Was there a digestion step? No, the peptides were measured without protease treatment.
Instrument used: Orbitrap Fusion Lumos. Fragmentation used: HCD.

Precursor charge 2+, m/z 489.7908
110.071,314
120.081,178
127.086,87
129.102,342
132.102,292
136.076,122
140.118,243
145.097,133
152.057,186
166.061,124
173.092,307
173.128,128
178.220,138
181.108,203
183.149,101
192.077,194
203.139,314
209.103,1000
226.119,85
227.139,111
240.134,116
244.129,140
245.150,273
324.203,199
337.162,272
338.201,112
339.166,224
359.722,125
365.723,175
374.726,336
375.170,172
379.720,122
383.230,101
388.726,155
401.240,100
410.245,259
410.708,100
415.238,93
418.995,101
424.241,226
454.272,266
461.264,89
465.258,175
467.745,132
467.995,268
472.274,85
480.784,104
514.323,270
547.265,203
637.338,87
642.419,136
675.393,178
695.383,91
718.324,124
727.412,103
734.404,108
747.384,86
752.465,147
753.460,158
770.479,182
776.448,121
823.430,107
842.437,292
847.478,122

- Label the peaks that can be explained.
  * 110.071 = imm. H
* 132.102 = y1
* 145.097 = internal TA-CO
* 173.092 = internal TA
* 181.108 = a2
* 203.139 = y2
* 209.103 = b2
* 337.162 = b3
* 338.201 = b6++
* 379.720 = b7-H2O++
* 383.230 = internal PITA
* 388.726 = b7++
* 415.238 = b8-H2O++
* 424.241 = b8++
* 454.272 = y8++
* 465.258 = b4
* 480.784 = parent-H2O++
* 514.323 = y5
* 642.419 = y6
* 675.393 = b6
* 752.465 = y7-H2O
* 770.479 = y7
* 776.448 = b7
* 847.478 = b8

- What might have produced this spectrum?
  * AHQKPITAL, 0.99

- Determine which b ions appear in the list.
  b2, b3, b4, b6, b7 and b8.

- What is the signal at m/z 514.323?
  The peak at m/z 514.323 comes from y5, that is, the last 5 residues (PITAL), charge 1+.